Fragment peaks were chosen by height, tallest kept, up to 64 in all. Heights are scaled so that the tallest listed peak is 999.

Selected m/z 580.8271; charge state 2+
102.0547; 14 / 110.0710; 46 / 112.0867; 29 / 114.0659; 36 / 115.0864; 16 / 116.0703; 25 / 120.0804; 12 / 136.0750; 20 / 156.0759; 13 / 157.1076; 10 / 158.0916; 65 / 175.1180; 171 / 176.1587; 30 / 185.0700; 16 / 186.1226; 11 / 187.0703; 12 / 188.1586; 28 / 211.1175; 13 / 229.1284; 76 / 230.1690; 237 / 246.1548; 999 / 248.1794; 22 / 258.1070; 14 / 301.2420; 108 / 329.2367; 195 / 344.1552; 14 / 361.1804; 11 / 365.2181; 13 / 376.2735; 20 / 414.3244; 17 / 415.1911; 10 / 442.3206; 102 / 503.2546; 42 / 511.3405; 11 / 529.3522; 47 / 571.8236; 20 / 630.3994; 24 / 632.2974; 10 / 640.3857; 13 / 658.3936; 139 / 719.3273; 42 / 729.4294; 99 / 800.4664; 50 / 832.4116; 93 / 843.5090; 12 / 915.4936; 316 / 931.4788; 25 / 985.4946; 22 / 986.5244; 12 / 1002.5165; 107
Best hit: (+229.16)-VISEAADAR
Confidence: high, 99%
Molecular formula: C46[13C]4H86N13[15N]O17 | Matched intensity: 86% | Bond coverage: 8 of 8 | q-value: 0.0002 | Source protein: Coiled-coil domain-containing protein 105 (NEMVEDRAFT_v1g195162, A7T0F2) | Organism: Nematostella vectensis | Precursor neutral mass: 1159.640 Da | Order not shown by the fragments: none
Peak identities: 246.1548 y_2, 915.4936 b_7, 230.1690 tag ion, 329.2367 b_1, 175.1180 y_1, 658.3936 b_4, 301.2420 a_1, 442.3206 b_2, 729.4294 b_5, 832.4116 y_8, 229.1284 y_2-NH3, 158.0916 y_1-NH3, 800.4664 b_6, 529.3522 b_3, 719.3273 y_7, 503.2546 y_5, 112.0867 immonium R-NH3, 630.3994 a_4, 571.8236 p-H2O^2, 414.3244 a_2, 258.1070 AAD internal, 344.1552 y_3-NH3, 102.0547 immonium E, 640.3857 b_4-H2O, 187.0703 AD internal, 986.5244 b_8, 361.1804 y_3, 511.3405 b_3-H2O, 157.1076 y_1-H2O, 415.1911 y_4-NH3, 632.2974 y_6

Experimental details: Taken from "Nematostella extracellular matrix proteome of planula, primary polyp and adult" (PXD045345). Organism(s): Nematostella vectensis. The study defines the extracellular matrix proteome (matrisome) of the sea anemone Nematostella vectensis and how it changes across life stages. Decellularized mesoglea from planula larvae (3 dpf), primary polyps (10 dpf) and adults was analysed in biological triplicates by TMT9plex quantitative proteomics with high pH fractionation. Recorded for this sample: material: decellularized mesoglea (extracellular matrix). Proteins were cut into peptides with trypsin. MS/MS acquired on Q Exactive.